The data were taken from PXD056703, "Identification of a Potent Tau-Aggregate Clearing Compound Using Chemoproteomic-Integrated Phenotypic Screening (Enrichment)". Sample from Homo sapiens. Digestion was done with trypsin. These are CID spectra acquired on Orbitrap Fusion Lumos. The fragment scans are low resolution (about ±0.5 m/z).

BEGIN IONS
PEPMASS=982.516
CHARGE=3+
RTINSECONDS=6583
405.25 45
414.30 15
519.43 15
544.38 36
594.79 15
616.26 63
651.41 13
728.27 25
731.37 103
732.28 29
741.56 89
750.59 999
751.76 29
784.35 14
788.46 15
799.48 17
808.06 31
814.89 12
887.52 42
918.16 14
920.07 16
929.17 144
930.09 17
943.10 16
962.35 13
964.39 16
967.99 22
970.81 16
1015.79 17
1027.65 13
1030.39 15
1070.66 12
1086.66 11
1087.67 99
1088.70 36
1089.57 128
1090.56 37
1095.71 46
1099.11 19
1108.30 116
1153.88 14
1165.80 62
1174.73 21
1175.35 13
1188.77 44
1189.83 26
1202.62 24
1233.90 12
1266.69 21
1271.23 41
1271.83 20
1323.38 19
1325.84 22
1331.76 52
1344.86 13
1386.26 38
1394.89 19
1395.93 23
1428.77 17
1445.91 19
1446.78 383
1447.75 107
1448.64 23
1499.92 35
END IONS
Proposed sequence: [TMT6plex]-ALSDDGVSDLEDPTLTPLK[TMT6plex]DTER
ID confidence: 0.99
Modifications: a TMT 6/10/11-plex tag on the N-terminus and a TMT 6/10/11-plex tag on K19
Elemental formula: C120[13C]8H211N29[15N]2O47
Calculated monoisotopic mass: 2944.5283 Da
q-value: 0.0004
Measured neutral mass: 2944.526 Da
Stretches of unproven order: A1-L2, S3-D4, G6-V7, S8-D9, P13-L15, P17-D20, T21-E22
Labelled peaks: 750.59 is y_11++ | 1446.78 is b_12 | 929.17 is y_14++ | 1089.57 is b_9 | 1108.30 is y_18++ | 1447.75 is b_12 M+1 | 731.37 is b_5 | 1087.67 is y_7 | 741.56 is y_11-H2O++ | 616.26 is b_4 | 1165.80 is y_19++ | 1331.76 is b_11 | 405.25 is y_3 | 1188.77 is y_8 | 887.52 is b_7 | 1271.23 is b_20++ | 1386.26 is b_22++ | 1090.56 is b_9 M+1 | 1088.70 is y_7 M+1 | 544.38 is y_7++ | 1499.92 is y_11 | 808.06 is y_12++ | 732.28 is b_5 M+1 | 1189.83 is y_8 M+1 | 1202.62 is b_10 | 1266.69 is y_21++ | 1174.73 is a_10